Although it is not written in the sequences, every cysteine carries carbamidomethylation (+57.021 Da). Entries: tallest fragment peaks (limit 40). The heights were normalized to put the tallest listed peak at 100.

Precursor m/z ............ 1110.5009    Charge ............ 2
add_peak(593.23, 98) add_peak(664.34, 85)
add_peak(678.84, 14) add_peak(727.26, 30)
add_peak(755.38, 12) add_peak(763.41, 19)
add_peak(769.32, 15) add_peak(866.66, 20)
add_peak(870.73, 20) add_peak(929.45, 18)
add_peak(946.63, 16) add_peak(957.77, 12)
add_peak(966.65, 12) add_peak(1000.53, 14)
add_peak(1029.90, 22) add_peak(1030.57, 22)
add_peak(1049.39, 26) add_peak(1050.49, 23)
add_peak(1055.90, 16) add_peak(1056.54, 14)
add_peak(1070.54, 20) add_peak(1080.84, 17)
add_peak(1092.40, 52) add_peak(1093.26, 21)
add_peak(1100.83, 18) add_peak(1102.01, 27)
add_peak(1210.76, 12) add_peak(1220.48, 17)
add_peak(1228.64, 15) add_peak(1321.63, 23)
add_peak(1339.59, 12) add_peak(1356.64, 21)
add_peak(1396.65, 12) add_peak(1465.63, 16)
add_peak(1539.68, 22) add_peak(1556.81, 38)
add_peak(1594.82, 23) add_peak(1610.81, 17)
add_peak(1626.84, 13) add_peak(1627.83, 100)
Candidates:
* CQVTHEGSTVEKTVAPTECS 0.99
Monoisotopic mass: 2218.9834 Da
Explained intensity: 60%
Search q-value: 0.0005
Observed mass: 2218.987 Da
Peptide ends: one end was not made by the enzyme
Residues the ladder does not order: V3-T4, G7-S8, V10-E11, P16-S20
Peaks accounted for: 593.23: y5; 664.34: y6; 763.41: y7; 1220.48: y11; 1321.63: y12; 1465.63: y14; 1594.82: y15; 866.66: y16^2; 966.65: y18^2; 1030.57: y19^2; 755.38: b6; 1000.53: b9; 1228.64: b11; 1356.64: b12; 678.84: b12^2; 1556.81: b14; 1627.83: b15; 1339.59: b12-NH3; 1539.68: b14-NH3; 1610.81: b15-NH3

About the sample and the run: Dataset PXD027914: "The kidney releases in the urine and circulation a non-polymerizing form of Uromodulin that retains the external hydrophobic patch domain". Species sampled: Homo sapiens. Experimental condition: method: Orbitrap Fusion Lumos, chymotrypsin digest, CID. Proteolysis: chymotrypsin. Fragmentation type: CID. Expect fragment mass errors of up to 0.5 m/z.